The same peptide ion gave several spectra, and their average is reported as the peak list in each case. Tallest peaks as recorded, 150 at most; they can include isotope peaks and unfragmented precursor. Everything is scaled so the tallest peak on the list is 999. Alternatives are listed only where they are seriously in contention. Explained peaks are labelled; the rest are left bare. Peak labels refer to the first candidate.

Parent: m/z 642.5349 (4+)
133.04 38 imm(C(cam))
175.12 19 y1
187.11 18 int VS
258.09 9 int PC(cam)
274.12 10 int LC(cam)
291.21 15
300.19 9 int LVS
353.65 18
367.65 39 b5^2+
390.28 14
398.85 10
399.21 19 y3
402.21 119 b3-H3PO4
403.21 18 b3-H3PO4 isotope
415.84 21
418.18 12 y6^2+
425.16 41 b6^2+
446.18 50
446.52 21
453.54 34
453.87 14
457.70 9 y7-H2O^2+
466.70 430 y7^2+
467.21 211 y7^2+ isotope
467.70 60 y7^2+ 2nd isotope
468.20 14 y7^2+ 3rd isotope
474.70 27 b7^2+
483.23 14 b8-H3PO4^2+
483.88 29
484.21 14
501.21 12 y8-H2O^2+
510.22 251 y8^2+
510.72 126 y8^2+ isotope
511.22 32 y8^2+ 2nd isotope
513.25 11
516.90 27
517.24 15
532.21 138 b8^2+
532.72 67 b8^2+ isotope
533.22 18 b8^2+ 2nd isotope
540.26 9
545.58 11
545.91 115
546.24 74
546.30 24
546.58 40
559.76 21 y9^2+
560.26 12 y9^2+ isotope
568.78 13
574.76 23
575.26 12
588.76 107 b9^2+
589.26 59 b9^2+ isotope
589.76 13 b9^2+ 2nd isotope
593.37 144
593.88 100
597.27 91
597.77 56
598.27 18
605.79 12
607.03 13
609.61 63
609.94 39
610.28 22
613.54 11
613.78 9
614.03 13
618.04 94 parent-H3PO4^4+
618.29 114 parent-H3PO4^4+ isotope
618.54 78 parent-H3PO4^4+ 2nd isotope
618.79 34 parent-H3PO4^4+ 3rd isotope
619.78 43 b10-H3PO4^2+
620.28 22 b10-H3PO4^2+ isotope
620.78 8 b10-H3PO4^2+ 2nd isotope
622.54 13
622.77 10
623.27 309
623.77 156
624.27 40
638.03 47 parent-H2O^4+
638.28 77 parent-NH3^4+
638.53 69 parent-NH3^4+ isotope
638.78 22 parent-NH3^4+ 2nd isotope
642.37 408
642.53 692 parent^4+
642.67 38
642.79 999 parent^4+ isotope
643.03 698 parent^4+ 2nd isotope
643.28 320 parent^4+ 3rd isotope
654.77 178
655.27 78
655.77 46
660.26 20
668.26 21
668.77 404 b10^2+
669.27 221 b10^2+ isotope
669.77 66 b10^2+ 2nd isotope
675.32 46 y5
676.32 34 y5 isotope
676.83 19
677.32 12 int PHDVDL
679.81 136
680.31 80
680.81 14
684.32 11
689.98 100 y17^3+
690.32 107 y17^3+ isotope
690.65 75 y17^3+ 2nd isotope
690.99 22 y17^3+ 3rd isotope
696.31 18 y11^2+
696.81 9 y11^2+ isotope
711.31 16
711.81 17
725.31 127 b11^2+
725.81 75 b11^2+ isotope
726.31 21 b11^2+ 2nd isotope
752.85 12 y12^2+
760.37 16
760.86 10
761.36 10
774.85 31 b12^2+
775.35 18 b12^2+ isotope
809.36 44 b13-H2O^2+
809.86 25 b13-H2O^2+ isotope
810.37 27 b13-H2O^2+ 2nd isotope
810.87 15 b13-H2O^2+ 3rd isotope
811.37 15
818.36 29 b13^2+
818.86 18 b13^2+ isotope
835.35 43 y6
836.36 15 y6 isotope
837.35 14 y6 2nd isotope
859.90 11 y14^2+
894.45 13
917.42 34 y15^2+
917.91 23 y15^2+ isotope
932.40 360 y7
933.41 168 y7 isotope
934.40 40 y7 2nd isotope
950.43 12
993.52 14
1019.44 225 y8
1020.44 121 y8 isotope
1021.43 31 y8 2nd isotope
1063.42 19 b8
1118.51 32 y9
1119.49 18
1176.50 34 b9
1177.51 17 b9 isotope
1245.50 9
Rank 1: (itraq4)-STS(ph)PHDVDLC(cam)LVSPC(cam)EFSHR (75%); or (itraq4)-ST(ph)SPHDVDLC(cam)LVSPC(cam)EFSHR (15%); or (itraq4)-S(ph)TSPHDVDLC(cam)LVSPC(cam)EFSHR (10%)
Localization is not certain.
Species: Mus musculus

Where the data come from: Taxon: Mus musculus. Fragmentation by HCD.